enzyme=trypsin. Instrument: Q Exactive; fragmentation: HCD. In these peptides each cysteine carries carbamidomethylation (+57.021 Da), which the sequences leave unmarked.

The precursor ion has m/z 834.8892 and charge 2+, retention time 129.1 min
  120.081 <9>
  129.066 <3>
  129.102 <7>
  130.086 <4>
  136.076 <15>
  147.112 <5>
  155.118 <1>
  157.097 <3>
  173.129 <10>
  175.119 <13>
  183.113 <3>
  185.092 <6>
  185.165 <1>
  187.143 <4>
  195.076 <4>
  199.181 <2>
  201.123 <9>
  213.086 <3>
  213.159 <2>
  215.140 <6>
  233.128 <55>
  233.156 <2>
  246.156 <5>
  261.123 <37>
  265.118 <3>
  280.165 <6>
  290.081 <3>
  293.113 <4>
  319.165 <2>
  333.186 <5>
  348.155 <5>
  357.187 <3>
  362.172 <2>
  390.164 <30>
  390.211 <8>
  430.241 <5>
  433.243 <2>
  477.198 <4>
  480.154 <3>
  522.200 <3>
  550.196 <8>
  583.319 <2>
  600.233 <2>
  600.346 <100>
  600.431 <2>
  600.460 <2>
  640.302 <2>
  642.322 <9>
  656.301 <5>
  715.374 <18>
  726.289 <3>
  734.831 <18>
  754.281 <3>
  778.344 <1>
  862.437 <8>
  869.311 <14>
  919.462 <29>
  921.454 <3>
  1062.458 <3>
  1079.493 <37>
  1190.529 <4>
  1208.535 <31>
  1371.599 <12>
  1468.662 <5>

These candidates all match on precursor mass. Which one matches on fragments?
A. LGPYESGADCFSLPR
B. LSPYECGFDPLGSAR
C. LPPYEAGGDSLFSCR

B: LSPYECGFDPLGSAR. Matched b and y fragment ions: 2 for A, 15 for B and 2 for C.

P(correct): 0.99
Fragment matches: 120.081 [immonium F] | 136.076 [immonium Y] | 157.097 [int SP-CO] | 173.129 [a_2] | 175.119 [y_1] | 183.113 [b_2-H2O] | 185.092 [int SP] | 201.123 [b_2] | 213.086 [int DP] | 233.128 [int PY-CO] | 246.156 [y_2] | 261.123 [int PY] | 265.118 [int YE-CO] | 280.165 [b_3-H2O] | 290.081 [int EC] | 293.113 [int YE] | 333.186 [y_3] | 348.155 [int SPY] | 390.164 [int PYE] | 390.211 [y_4] | 477.198 [int SPYE] | 480.154 [int CGFD] | 550.196 [int PYEC] | 583.319 [y_6-NH3] | 600.346 [y_6] | 715.374 [y_7] | 734.831 [y_13(2+)] | 754.281 [int PYECGF] | 778.344 [y_14(2+)] | 862.437 [y_8] | 919.462 [y_9] | 1062.458 [y_10-NH3] | 1079.493 [y_10] | 1190.529 [y_11-H2O] | 1208.535 [y_11] | 1371.599 [y_12] | 1468.662 [y_13]